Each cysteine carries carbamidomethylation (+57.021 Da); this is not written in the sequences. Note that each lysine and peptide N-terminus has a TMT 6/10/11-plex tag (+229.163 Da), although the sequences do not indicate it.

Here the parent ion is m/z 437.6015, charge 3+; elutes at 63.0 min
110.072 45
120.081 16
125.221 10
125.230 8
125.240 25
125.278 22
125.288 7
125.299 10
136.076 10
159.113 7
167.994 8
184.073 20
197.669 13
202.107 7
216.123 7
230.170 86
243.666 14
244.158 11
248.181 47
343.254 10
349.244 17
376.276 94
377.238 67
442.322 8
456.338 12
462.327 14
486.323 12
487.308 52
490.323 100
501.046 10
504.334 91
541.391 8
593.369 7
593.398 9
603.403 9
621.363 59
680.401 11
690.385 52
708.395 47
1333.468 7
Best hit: FLMSVQK
Est. probability: 99%
Competing matches: none in contention
Molecular formula: C55[13C]8H105N11[15N]2O14S
Theoretical neutral mass: 1309.7834 Da
Mass error: -0.5 ppm
Bonds covered: 6 of 6
Order not shown by the fragments: none
Matched peaks:
376.276	y(1)+
504.334	y(2)+
603.403	y(3)+
377.238	b(1)+
490.323	b(2)+
621.363	b(3)+
708.395	b(4)+
486.323	y(2)-H2O+
487.308	y(2)-NH3+
244.158	y(2)-NH3++
690.385	b(4)-H2O+
349.244	a(1)+
462.327	a(2)+
593.369	a(3)+
680.401	a(4)+
120.081	Imm-F
230.170	cleaved tag

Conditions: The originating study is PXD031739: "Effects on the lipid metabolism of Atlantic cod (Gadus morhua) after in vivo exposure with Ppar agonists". The sample was prepared from Gadus morhua. The proteins were cleaved with trypsin. The instrument was Q Exactive, and the fragmentation method was HCD.